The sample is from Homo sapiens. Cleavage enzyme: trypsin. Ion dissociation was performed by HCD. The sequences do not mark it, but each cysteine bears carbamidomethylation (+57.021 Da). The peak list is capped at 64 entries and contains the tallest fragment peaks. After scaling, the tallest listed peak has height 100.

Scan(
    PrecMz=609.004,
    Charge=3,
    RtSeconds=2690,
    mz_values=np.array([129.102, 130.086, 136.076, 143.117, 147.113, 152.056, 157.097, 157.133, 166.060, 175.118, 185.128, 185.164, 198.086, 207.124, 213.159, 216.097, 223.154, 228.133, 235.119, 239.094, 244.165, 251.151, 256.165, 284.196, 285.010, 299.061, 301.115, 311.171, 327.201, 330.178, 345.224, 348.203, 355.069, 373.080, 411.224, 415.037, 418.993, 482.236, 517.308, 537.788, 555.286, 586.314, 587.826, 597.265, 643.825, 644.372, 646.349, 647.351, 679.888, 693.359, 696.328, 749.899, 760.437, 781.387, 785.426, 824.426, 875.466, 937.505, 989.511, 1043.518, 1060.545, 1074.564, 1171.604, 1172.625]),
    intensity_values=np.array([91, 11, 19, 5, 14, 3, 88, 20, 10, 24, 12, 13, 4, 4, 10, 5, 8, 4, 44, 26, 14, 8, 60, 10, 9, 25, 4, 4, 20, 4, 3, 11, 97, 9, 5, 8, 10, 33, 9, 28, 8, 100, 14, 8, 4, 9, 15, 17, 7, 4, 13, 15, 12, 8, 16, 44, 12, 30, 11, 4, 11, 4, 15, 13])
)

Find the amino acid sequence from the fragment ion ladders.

The precursor appears at m/z 609.004 with charge 3+; its neutral mass is 1823.990 Da.

The y ions, taken from the C-terminus, build up from water plus a proton (19.018):
y1 175.118: +156.100 = R
y? 482.236: +307.118 = tentatively C(+57.02) + F, order unknown
y? 597.265: +115.029 = D
y? 696.328: +99.063 = V
y? 824.426: +128.098 = K
y? 937.505: +113.079 = L/I
y? 1074.564: +137.059 = H
y? 1171.604: +97.040 = P
From the last y ion to the intact peptide (MH+): 653.39 = a gap, not read here

b ladder, starting at 1.007 for a proton, read from the N-terminus:
b? 157.097: +156.090 = tentatively R, or G + V, order unknown
b? 256.165: +99.068 = V
b? 327.201: +71.036 = A

Across the two ladders, b 327.201 to the complement of y 1171.604: 327.20 = a gap, not read here

From these steps alone: [gap 156.090]VA[gap 327.20]PHLKVD[gap 307.118]R. Leu and Ile weigh the same, so both are written L.

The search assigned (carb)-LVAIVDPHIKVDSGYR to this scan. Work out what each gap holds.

(carb)-L weighs 156.090, for the gap of 156.090.
IVD weighs 327.179, for the gap of 327.20.
SGY weighs 307.117, for the gap of 307.118.
Calculated mass 1823.989 Da; observed 1823.990 Da.

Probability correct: 0.99
Fragment ions:
129.102 a(1)
136.076 immonium Y
157.097 b(1)
157.133 AI-CO internal
175.118 y(1)
185.128 AI internal
185.164 IV-CO internal
207.124 PH-CO internal
213.159 IV internal
223.154 HI-CO internal
235.119 PH internal
251.151 HI internal
256.165 b(2)
284.196 VAI internal
327.201 b(3)
348.203 PHI internal
482.236 y(4)
537.788 y(9)++
586.314 y(10)++
597.265 y(5)
643.825 y(11)++
693.359 y(12)++
696.328 y(6)
749.899 y(13)++
785.426 y(14)++
824.426 y(7)
937.505 y(8)
1074.564 y(9)
1171.604 y(10)